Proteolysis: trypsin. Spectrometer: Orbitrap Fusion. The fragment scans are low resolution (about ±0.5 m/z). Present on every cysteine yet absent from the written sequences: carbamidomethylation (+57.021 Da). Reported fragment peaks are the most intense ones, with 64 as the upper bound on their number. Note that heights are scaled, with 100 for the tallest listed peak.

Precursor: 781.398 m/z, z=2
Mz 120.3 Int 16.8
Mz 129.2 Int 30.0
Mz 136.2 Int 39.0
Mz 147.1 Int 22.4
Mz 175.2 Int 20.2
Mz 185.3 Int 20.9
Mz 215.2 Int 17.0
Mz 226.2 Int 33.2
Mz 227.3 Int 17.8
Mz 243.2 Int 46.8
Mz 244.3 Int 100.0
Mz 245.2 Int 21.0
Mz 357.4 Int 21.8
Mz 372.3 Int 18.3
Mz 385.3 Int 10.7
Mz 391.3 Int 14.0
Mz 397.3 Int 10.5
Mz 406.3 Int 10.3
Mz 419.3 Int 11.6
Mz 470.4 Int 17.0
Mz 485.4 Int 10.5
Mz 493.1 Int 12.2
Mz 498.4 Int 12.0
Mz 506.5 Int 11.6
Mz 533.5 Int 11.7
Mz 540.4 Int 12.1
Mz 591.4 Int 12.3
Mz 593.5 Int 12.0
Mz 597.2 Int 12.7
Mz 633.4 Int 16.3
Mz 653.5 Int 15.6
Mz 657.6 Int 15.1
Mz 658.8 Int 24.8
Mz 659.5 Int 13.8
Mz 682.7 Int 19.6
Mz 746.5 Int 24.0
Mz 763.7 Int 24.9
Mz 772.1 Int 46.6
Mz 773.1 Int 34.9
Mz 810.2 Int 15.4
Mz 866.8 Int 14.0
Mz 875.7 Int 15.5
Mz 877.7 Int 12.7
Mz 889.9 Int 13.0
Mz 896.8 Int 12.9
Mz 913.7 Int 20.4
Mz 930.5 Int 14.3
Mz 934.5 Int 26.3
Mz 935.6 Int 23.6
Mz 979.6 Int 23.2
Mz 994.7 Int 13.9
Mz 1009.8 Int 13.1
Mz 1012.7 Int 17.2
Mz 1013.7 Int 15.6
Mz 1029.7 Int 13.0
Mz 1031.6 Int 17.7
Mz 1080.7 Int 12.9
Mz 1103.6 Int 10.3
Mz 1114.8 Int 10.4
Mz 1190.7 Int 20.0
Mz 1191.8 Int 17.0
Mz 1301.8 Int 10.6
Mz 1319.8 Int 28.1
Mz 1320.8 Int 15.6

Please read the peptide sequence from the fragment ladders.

The precursor m/z of 781.398 at charge 2+ translates to a neutral mass of 1560.781 Da.

Start at 19.018 (water plus a proton) and follow the y series from the C-terminus:
y1 147.1: +128.1 = K/Q
y2 244.3: +97.2 = P
y3 357.4: +113.1 = L/I
y4 470.4: +113.0 = L/I
y5 633.4: +163.0 = Y
y7 875.7: +242.3 = possibly E + L/I, or K/Q + N (order not shown)
y9 1103.6: +227.9 = possibly D + L/I, or E + V, or M + P, or N + N (order not shown)
y10 1190.7: +87.1 = S
y11 1319.8: +129.1 = E
From: last y ion; to: whole peptide (MH+); difference: 242.0 = possibly E + L/I, or K/Q + N (order not shown)

b ions, from the N-terminus, starting at a proton (1.007):
b2 243.2: +242.2 = possibly E + L/I, or K/Q + N (order not shown)
b3 372.3: +129.1 = E

These singly charged ions give only part of the sequence: <gap 242.2>ES<gap 227.9><gap 242.3>YLLP(K/Q). Each L may be isoleucine.

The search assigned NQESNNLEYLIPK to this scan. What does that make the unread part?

NQ accounts for the 242.2 gap (calc. 242.102).
NN accounts for the 227.9 gap (calc. 228.086).
LE accounts for the 242.3 gap (calc. 242.127).
Total: 1560.778 Da calculated, 1560.781 Da from the precursor.

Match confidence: 0.99
Assignments: y2 (244.3); b2 (243.2); parent-H2O²⁺ (772.1); imm. Y (136.2); y2-H2O or b2-NH3 (226.2); y1-H2O (129.2); y11 (1319.8); y1 (147.1); y3 (357.4); y10 (1190.7); b3 (372.3); a2 (215.2); y4 (470.4); y10 isotope (1191.8); y5 (633.4); y11 isotope (1320.8); y7 (875.7); y11-H2O or b11-NH3 (1301.8); y9 (1103.6)